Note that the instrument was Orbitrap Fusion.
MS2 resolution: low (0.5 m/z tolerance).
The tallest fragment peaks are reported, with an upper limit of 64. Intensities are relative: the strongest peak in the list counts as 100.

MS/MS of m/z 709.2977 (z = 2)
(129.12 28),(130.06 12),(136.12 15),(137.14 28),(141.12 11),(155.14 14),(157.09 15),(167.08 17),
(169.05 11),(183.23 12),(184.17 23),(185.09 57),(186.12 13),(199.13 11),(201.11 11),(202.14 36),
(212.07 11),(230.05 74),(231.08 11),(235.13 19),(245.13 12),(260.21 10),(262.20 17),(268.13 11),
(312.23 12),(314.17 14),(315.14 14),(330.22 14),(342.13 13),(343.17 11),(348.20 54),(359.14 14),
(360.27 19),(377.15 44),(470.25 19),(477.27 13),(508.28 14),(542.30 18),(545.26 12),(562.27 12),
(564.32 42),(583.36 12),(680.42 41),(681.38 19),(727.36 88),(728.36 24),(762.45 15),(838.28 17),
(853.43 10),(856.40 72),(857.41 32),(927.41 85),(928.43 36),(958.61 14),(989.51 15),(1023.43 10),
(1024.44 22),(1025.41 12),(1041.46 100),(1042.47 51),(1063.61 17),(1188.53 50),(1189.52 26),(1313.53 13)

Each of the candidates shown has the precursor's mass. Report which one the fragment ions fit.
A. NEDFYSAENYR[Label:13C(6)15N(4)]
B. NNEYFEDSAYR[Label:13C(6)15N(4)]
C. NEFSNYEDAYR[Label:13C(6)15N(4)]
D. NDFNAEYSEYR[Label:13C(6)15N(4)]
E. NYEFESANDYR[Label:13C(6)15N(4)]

D: NDFNAEYSEYR[Label:13C(6)15N(4)].

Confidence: confident, 99%
Matched peaks: 1041.46 y8; 727.36 y5; 927.41 y7; 230.05 b2; 856.40 y6; 185.09 y1; 348.20 y2; 1042.47 y8 13C; 1188.53 y9; 377.15 b3; 564.32 y4; 202.14 a2; 928.43 y7 13C; 857.41 y6 13C; 1189.52 y9 13C; 728.36 y5 13C; 1024.44 y8-17; 360.27 b3-17; 167.08 y1-18; 136.12 imm(Y); 330.22 y2-18; 359.14 b3-18; 477.27 y3; 1025.41 y8-17 13C; 562.27 b5; 545.26 b5-17; 212.07 b2-18; 1023.43 y8-18